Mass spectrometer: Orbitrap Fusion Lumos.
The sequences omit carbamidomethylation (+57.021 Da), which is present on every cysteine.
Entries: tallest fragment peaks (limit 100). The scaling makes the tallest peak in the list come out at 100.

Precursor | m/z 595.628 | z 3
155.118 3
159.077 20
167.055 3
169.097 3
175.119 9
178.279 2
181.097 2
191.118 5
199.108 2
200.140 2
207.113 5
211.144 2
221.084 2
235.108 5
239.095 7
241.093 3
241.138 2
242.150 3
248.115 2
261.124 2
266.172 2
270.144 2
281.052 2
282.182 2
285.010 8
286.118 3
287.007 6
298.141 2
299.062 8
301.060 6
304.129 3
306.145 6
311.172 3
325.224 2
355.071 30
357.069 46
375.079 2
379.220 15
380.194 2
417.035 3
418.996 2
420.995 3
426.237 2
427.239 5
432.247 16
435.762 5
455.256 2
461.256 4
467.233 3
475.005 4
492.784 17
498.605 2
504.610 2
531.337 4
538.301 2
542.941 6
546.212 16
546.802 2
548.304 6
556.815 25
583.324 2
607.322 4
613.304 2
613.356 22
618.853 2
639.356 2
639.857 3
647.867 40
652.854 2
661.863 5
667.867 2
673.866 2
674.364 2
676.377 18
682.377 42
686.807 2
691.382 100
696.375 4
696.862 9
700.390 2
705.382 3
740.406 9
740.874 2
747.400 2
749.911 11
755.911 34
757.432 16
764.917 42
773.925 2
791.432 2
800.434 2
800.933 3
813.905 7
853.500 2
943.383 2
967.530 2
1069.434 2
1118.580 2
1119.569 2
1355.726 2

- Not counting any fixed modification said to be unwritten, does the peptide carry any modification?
  Yes, it bears phosphorylation on S5.

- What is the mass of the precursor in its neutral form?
  1783.862 Da. Working: subtract the proton mass 1.00728 from the m/z, then multiply by 3.

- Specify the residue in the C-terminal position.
  R = arginine.

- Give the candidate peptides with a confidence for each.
  SAFSS[Phospho]LQNIPESLRR
Confidence in the match: 0.99

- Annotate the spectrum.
  159.08 = b2, 175.12 = y1, 207.11 = int FS-CO, 211.14 = int IP, 235.11 = int FS, 242.15 = int LQ, 266.17 = y4++, 306.15 = b3, 379.22 = y6++, 435.76 = y7++, 492.78 = y8++, 531.34 = y4, 542.94 = y13+++, 548.30 = y9-NH3++, 556.82 = y9++, 583.32 = int PESLR, 613.36 = y10++, 647.87 = y11-H3PO4++, 691.38 = y12-H3PO4++, 696.86 = y11++, 740.41 = y6-NH3, 757.43 = y6, 764.92 = y13-H3PO4++, 800.43 = y14-H3PO4++, 800.93 = y14-H3PO4++ iso1, 813.91 = y13++, 967.53 = y8-NH3